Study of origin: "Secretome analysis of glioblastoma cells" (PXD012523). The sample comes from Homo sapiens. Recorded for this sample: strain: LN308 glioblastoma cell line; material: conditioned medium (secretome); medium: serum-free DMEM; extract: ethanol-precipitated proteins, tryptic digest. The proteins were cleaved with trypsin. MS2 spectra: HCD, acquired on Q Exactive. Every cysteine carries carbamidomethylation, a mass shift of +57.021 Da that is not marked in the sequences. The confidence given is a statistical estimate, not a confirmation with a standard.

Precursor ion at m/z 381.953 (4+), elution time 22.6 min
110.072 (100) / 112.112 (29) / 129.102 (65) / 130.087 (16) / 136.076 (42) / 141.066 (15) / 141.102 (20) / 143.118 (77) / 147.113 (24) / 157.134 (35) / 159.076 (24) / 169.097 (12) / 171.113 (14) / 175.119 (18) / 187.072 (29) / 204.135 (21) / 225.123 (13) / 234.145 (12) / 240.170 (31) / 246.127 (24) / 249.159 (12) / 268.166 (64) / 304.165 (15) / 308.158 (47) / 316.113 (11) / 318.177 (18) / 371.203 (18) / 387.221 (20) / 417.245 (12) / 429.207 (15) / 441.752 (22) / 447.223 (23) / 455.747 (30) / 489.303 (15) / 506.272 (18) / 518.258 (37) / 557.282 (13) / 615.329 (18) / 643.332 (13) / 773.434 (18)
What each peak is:
- imm. H, 110.072
- a1, 112.112
- y1-H2O, 129.102
- y1-NH3, 130.087
- imm. Y, 136.076
- internal-PA-CO, 141.102
- y1, 147.113
- internal-PA, 169.097
- y2, 204.135
- a2, 240.170
- b2, 268.166
- b7+++, 304.165
- y6++, 308.158
- y3, 318.177
- b6++, 387.221
- y4-H2O, 429.207
- y4, 447.223
- b7++, 455.747
- internal-VYSR, 506.272
- y5, 518.258
- b6, 773.434
What it could be: {"[Delta:H(2)C(2)]-IQVYSRHPAENGK": "good"}
Calculated monoisotopic mass: 1523.7845 Da | Protein match: Beta-2-microglobulin (B2M, P61769) | Protein's organism: Homo sapiens | Neutral mass: 1523.783 Da